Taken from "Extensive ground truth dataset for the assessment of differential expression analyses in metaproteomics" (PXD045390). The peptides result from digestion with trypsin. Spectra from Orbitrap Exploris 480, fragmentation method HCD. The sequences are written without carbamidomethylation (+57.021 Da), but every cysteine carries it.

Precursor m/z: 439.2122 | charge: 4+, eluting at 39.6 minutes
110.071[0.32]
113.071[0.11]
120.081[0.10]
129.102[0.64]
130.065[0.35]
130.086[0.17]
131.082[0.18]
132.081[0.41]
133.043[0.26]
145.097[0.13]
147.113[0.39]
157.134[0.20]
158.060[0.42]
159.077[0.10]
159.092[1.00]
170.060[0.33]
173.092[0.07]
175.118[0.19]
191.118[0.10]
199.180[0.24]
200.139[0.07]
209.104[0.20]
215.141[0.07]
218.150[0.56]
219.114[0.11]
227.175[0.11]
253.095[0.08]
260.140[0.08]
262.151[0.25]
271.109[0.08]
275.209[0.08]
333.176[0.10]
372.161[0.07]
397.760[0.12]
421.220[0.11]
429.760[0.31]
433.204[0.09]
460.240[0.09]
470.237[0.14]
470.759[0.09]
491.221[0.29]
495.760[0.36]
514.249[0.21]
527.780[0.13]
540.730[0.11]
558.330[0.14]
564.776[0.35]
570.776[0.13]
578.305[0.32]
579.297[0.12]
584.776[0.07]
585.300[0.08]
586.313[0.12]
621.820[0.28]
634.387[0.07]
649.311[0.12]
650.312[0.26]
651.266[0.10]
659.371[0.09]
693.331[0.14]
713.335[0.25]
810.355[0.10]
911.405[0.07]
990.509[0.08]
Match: AHAESGRPLAICGGDSR 0.90
Mods: only the fixed ones | Calculated mass: 1752.8326 Da | Mass error: -7.3 ppm | Explained intensity: 18% | Bond coverage: 6 of 16 | Precursor neutral mass: 1752.820 Da | Order not shown by the fragments: A1-H2, A3-L9, I11-C12, G13-D15
Marked peaks:
110.071[0.32] <imm. H>
113.071[0.11] <unknown>
120.081[0.10] <unknown>
129.102[0.64] <unknown>
130.065[0.35] <unknown>
130.086[0.17] <unknown>
131.082[0.18] <unknown>
132.081[0.41] <unknown>
133.043[0.26] <imm. C(cam)>
145.097[0.13] <unknown>
147.113[0.39] <unknown>
157.134[0.20] <unknown>
158.060[0.42] <unknown>
159.077[0.10] <unknown>
159.092[1.00] <unknown>
170.060[0.33] <unknown>
173.092[0.07] <unknown>
175.118[0.19] <y1>
191.118[0.10] <unknown>
199.180[0.24] <unknown>
200.139[0.07] <unknown>
209.104[0.20] <b2>
215.141[0.07] <unknown>
218.150[0.56] <unknown>
219.114[0.11] <unknown>
227.175[0.11] <unknown>
253.095[0.08] <unknown>
260.140[0.08] <unknown>
262.151[0.25] <y2>
271.109[0.08] <unknown>
275.209[0.08] <unknown>
333.176[0.10] <unknown>
372.161[0.07] <unknown>
397.760[0.12] <unknown>
421.220[0.11] <unknown>
429.760[0.31] <unknown>
433.204[0.09] <unknown>
460.240[0.09] <b9 2+>
470.237[0.14] <unknown>
470.759[0.09] <unknown>
491.221[0.29] <y5>
495.760[0.36] <b10 2+>
514.249[0.21] <y10-H2O 2+>
527.780[0.13] <unknown>
540.730[0.11] <unknown>
558.330[0.14] <unknown>
564.776[0.35] <unknown>
570.776[0.13] <unknown>
578.305[0.32] <unknown>
579.297[0.12] <unknown>
584.776[0.07] <unknown>
585.300[0.08] <unknown>
586.313[0.12] <unknown>
621.820[0.28] <unknown>
634.387[0.07] <unknown>
649.311[0.12] <unknown>
650.312[0.26] <unknown>
651.266[0.10] <unknown>
659.371[0.09] <unknown>
693.331[0.14] <unknown>
713.335[0.25] <unknown>
810.355[0.10] <unknown>
911.405[0.07] <unknown>
990.509[0.08] <b10>